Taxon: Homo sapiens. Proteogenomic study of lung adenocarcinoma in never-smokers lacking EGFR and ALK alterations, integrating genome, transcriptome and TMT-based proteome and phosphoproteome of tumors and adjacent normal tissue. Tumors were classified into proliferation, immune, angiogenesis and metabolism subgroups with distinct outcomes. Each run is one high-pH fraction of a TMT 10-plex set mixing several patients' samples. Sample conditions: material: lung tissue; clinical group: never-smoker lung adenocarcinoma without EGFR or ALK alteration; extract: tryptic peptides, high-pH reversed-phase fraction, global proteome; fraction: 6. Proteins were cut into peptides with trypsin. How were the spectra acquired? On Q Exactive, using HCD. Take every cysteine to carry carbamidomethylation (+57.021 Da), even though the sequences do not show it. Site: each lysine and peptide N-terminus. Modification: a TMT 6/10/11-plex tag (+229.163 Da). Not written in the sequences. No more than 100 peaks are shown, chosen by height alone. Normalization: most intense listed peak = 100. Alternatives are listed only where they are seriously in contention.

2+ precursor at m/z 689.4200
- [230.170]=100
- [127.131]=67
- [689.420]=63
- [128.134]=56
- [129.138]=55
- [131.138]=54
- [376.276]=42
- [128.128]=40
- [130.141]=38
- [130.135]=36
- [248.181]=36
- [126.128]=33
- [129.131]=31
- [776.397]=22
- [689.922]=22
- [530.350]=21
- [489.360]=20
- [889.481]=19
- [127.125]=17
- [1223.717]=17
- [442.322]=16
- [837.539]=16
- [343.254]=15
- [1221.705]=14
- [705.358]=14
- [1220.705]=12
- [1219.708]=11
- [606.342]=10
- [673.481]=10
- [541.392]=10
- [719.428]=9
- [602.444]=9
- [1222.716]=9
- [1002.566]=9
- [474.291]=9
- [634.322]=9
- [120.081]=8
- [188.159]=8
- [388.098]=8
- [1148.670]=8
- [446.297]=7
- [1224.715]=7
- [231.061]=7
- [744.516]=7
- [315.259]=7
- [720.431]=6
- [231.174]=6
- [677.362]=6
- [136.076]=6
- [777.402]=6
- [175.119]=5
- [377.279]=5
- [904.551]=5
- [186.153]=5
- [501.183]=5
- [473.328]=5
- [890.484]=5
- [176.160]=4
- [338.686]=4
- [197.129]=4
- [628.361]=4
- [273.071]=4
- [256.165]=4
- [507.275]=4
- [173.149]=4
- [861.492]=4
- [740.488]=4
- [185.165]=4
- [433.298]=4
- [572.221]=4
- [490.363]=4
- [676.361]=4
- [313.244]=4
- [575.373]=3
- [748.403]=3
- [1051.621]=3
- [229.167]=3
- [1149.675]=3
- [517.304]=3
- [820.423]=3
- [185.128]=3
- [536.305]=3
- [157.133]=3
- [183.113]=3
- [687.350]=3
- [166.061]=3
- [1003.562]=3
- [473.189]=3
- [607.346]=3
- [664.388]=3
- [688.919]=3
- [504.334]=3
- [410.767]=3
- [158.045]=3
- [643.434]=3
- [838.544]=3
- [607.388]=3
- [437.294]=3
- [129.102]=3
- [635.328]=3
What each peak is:
376.28 y1 +K
489.36 y2 +L
602.44 y3 +L
673.48 y4 +A
744.52 y5 +A
904.55 y6 +C
1051.62 y7 +F
474.29 b2 +PF
634.32 b3 +C
705.36 b4 +A
776.40 b5 +A
889.48 b6 +L
1002.57 b7 +L
687.35 b4-H2O
446.30 a2
677.36 a4
748.40 a5
861.49 a6
689.42 parent++
256.17 AAL internal
120.08 imm F
230.17 intact tag
126.13 tag reporter
127.13 tag reporter
127.13 tag reporter
128.13 tag reporter
128.13 tag reporter
129.13 tag reporter
129.14 tag reporter
130.14 tag reporter
130.14 tag reporter
131.14 tag reporter
231.17 intact tag M+1
377.28 y1 M+1
490.36 y2 M+1
635.33 b3 M+1
689.92 parent++ M+1
777.40 b5 M+1
890.48 b6 M+1
1003.56 b7 M+1
Top hit: PFCAALLK
Confidence: 0.99
Other contenders: nothing close
PTMs: only the fixed ones; Precursor error: -0.1 ppm; Intensity explained: 69%; Cleavages seen: 7 of 7; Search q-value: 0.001; Protein's organism: Homo sapiens; Precursor neutral mass: 1376.825 Da; Residues the ladder does not order: none